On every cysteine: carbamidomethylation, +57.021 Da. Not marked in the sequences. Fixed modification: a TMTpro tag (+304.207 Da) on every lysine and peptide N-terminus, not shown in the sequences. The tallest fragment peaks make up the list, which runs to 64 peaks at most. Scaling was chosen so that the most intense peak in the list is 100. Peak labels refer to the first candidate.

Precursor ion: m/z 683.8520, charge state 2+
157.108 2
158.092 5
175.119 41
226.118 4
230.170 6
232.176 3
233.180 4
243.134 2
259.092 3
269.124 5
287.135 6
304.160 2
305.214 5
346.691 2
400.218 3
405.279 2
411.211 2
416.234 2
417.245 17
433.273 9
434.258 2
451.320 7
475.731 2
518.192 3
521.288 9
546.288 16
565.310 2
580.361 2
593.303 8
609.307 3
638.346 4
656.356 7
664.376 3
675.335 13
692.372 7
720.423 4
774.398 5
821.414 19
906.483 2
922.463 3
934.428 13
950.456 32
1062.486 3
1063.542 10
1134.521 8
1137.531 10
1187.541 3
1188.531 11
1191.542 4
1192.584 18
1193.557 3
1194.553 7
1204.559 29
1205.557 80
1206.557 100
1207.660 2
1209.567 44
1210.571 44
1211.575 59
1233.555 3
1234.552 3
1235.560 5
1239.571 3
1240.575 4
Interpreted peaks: 175.119 = y1 | 304.160 = y2 | 417.245 = y3 | 546.288 = y4 | 675.335 = y5 | 774.398 = y6 | 934.428 = y7 | 433.273 = b1 | 593.303 = b2 | 692.372 = b3 | 821.414 = b4 | 950.456 = b5 | 1063.542 = b6 | 1192.584 = b7 | 157.108 = y1-H2O | 158.092 = y1-NH3 | 287.135 = y2-NH3 | 400.218 = y3-NH3 | 405.279 = a1 | 565.310 = a2 | 664.376 = a3 | 922.463 = a5 | 518.192 = CVEE internal | 305.214 = cleaved tag
Shortlist:
#1 QCVEEIER - very high
Formula: C50[13C]7H96N14[15N]2O20S
Theoretical neutral mass: 1365.6883 Da
From protein: Breakpoint cluster region protein (Bcr, Q6PAJ1)
Residues: 1072-1079
Observed mass: 1365.689 Da
Order not shown by the fragments: none

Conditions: In terms of species, the sample is from Mus musculus. The sample: extract: streptavidin-enriched biotinylated proteins; fraction: fraction 1. The enzyme used for digestion was trypsin. Spectra were acquired by HCD fragmentation.